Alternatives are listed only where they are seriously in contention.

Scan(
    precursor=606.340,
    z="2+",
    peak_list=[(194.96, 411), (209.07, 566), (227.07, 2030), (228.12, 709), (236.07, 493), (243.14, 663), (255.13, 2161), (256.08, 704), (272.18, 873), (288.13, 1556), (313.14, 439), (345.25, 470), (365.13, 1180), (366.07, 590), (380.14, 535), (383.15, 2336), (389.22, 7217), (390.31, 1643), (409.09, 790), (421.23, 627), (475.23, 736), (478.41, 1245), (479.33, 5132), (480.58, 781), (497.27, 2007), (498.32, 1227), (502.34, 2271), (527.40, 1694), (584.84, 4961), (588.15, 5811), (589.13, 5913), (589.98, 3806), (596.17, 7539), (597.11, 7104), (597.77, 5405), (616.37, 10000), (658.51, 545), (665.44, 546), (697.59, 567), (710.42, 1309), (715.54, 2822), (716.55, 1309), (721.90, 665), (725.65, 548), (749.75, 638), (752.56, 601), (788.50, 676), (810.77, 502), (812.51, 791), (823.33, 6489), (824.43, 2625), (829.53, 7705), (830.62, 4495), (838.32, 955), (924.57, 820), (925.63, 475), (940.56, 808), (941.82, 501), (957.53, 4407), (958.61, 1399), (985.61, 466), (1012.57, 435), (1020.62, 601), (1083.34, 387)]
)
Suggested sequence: (+26.02)-DLQNVNITLR
Posterior probability: 85%
Alternatives: anything else [15%]
Modified residues: an acetaldehyde adduct on the N-terminus | Explained intensity: 64% | Bond coverage: 7 of 9 | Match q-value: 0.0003 | Protein match: Prohibitin 1 (PHB1, P35232) | Residues: 84-93 | Residues whose order the peaks leave open: D1-L2, L9-R10
Fragment matches: {"a2": 227.07, "b2": 255.13, "y2": 288.13, "b3-H2O": 365.13, "b3": 383.15, "y3": 389.22, "y3 M+1": 390.31, "y8 2+": 479.33, "b4": 497.27, "y4": 502.34, "b5": 596.17, "p-H2O 2+": 597.77, "y5": 616.37, "b6": 710.42, "y6": 715.54, "y6 M+1": 716.55, "y7-NH3": 812.51, "b7": 823.33, "b7 M+1": 824.43, "y7": 829.53, "y7 M+1": 830.62, "b8": 924.57, "b8 M+1": 925.63, "y8-NH3": 940.56, "y8": 957.53, "y8 M+1": 958.61, "b9-NH3": 1020.62}

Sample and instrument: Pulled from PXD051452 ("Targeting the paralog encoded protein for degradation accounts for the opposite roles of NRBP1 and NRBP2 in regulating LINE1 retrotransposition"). The analysed material came from Homo sapiens. Recorded for this sample: strain: MCF-7; material: cells; extract: immunoprecipitate, in-gel trypsin digest. The protein sample was treated with trypsin for digestion. Fragment tolerance: 0.5 m/z.